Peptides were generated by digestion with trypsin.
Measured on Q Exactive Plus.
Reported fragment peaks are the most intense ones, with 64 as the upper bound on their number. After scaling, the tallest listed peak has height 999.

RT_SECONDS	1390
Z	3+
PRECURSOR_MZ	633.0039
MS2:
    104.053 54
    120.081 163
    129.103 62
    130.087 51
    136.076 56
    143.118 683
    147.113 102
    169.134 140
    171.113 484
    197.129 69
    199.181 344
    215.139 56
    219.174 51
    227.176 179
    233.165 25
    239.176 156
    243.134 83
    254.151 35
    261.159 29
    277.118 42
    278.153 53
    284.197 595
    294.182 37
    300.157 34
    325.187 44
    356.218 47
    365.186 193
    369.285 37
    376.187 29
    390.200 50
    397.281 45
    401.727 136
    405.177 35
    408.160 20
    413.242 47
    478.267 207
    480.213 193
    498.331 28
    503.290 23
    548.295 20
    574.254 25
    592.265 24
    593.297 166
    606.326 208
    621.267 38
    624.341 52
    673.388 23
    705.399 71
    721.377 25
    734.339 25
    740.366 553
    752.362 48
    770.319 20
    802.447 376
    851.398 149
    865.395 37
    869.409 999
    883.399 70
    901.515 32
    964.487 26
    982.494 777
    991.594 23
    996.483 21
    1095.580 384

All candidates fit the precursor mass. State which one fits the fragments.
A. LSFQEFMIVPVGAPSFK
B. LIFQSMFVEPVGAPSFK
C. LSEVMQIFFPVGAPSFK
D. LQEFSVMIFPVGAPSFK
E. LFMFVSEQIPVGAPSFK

A, that is, LSFQEFMIVPVGAPSFK. Looking at matched b and y ions, we get 11 for A, 8 for B, 7 for C, 7 for D and 8 for E.

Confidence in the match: 99%
Ion assignments:
* 104.05 = imm. M
* 120.08 = imm. F
* 129.10 = y1-H2O
* 130.09 = y1-NH3
* 147.11 = y1
* 294.18 = y2
* 401.73 = y8(2+)
* 478.27 = y4
* 606.33 = y6
* 705.40 = y7
* 752.36 = b6
* 802.45 = y8
* 865.40 = b7-H2O
* 883.40 = b7
* 901.52 = y9
* 996.48 = b8